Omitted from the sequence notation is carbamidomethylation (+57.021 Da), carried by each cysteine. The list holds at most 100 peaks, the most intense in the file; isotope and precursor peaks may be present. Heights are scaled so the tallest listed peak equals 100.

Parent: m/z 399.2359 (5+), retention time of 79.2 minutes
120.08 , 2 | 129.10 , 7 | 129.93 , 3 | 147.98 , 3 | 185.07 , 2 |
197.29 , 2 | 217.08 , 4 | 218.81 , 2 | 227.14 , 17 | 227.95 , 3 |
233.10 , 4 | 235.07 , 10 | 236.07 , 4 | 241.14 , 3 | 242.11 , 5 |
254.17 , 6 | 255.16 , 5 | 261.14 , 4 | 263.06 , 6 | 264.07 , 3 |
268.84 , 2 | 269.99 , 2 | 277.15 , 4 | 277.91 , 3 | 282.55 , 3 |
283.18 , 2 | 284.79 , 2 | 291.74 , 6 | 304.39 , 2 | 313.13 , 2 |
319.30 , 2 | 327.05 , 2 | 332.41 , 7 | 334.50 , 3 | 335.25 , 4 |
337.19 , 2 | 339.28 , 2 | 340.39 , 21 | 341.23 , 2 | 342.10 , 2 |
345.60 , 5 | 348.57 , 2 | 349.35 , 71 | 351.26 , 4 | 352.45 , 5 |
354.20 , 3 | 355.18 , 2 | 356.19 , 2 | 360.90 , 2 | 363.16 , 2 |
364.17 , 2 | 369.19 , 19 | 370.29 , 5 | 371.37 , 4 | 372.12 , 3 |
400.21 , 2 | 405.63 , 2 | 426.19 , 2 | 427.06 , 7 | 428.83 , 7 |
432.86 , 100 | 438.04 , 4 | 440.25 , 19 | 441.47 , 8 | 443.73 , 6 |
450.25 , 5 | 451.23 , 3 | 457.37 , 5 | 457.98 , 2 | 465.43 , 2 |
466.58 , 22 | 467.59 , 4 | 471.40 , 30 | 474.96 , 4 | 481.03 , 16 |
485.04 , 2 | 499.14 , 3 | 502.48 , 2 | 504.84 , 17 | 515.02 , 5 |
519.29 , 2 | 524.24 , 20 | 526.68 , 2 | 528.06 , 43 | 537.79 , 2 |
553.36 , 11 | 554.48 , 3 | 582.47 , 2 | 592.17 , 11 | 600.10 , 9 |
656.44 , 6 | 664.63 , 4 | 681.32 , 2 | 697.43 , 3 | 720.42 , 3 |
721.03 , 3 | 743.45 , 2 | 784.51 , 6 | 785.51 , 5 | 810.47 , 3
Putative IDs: {"PRQVTDIKLFLQLAHRG": "99%"}
PTMs: none
Formula: C90H150N28O23
Calculated mass: 1991.1429 Da
Error: +0.1 ppm
Organism: Schizosaccharomyces pombe
Precursor neutral mass: 1991.143 Da
Order taken from the database: P1-R2, Q3-V4, T5-D6, H15-G17
Ion assignments: 369.19: y3 | 440.25: y4 | 553.36: y5 | 681.32: y6 | 471.40: y8^2 | 528.06: y9^2 | 592.17: y10^2 | 432.86: y11^3 | 504.84: y13^3 | 254.17: b2 | 349.35: b6^2 | 810.47: b7 | 600.10: b10^2 | 340.39: b6-H2O^2 | 354.20: a3 | 120.08: immonium F | 370.29: y3 M+1 | 554.48: y5 M+1

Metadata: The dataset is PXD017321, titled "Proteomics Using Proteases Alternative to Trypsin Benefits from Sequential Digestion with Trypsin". Sample origin: Schizosaccharomyces pombe OY26. Recorded for this sample: strain: oy26; material: whole cell lysate; extract: in-gel digest with AspN. Proteolysis: Asp-N. Instrument and fragmentation method: LTQ Orbitrap Elite, CID. MS2 resolution: low (0.5 m/z tolerance).